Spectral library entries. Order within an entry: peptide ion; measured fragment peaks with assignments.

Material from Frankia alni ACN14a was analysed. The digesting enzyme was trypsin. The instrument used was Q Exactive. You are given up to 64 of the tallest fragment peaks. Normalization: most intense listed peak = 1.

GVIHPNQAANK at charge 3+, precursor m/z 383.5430
[742.386]=0.33 <y7>
[725.358]=0.10 <y7-NH3>
[645.341]=0.02 <y6>
[625.378]=0.03
[526.307]=0.09
[440.227]=0.07 <y8++>
[411.194]=0.02
[403.230]=0.03 <y4>
[389.251]=0.06
[348.709]=0.02
[340.160]=0.03 <int. PNQ>
[332.194]=0.07 <y3>
[325.690]=0.08
[313.192]=0.03
[263.657]=0.11
[261.155]=0.04 <y2>
[251.150]=0.28 <int. IH>
[240.080]=0.02
[234.124]=0.13
[226.119]=0.06
[223.155]=0.09 <int. IH-CO>
[217.080]=0.02
[212.103]=0.02 <int. PN>
[198.033]=0.02
[178.134]=0.03
[175.119]=0.16
[166.061]=0.30
[158.092]=0.02
[157.097]=0.10 <b2>
[147.113]=0.06 <y1>
[143.117]=0.02
[136.076]=0.02
[130.087]=0.03 <y1-NH3>
[129.102]=1.00 <a2>
[115.087]=0.02
[112.087]=0.02
[110.072]=0.31 <imm H>
[101.072]=0.02 <imm Q>
[86.097]=0.10 <imm L/I>
[84.081]=0.10 <imm K-NH3>
[84.045]=0.06 <imm Q-NH3>
Estimated probability: 0.99

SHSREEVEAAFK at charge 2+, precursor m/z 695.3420
[1261.589]=0.06
[1243.573]=0.32 <b11>
[1215.579]=0.23 <a11>
[1165.586]=0.05 <y10>
[1148.555]=0.04 <y10-NH3>
[1096.504]=0.82 <b10>
[1079.477]=0.04 <b10-NH3>
[1078.503]=0.02
[1068.506]=0.33 <a10>
[1025.464]=0.35 <b9>
[1008.448]=0.02
[998.457]=0.04
[997.471]=0.06 <a9>
[954.429]=0.36 <b8>
[926.435]=0.07 <a8>
[918.514]=0.02
[825.382]=0.09 <b7>
[801.366]=0.02
[727.315]=0.02
[726.321]=0.10 <b6>
[698.321]=0.02 <a6>
[686.839]=0.16 <precursor-H2O++ 13C>
[686.336]=0.11 <precursor-H2O++>
[677.825]=0.04
[664.363]=0.05 <y6>
[651.820]=0.02 <y11++>
[622.290]=0.05 <b11++>
[597.269]=0.02 <b5>
[572.254]=0.02
[565.297]=0.05 <y5>
[548.755]=0.50 <b10++>
[539.751]=0.06 <b10-H2O++>
[534.756]=0.05
[513.236]=1.00 <b9++>
[504.230]=0.08 <b9-H2O++>
[499.236]=0.05
[488.750]=0.02
[477.717]=0.41 <b8++>
[468.709]=0.04 <b8-H2O++>
[468.230]=0.04 <b4>
[463.718]=0.05
[436.255]=0.25 <y4>
[430.698]=0.02
[413.197]=0.09 <b7++>
[399.196]=0.05
[365.218]=0.21 <y3>
[363.662]=0.05 <b6++>
[294.181]=0.71 <y2>
[290.147]=0.02
[276.171]=0.09 <y2-H2O>
[225.098]=0.17 <b2>
[219.149]=0.02
[216.063]=0.02
[208.072]=0.02
[197.103]=0.02 <a2>
[191.118]=0.02
[175.119]=0.08
[147.113]=0.66 <y1>
[143.118]=0.02
[130.086]=0.32 <y1-NH3>
[129.102]=0.47 <y1-H2O>
[120.081]=0.58 <imm F>
[110.071]=0.04 <imm H>
[101.107]=0.02 <imm K>
Estimated probability: 0.99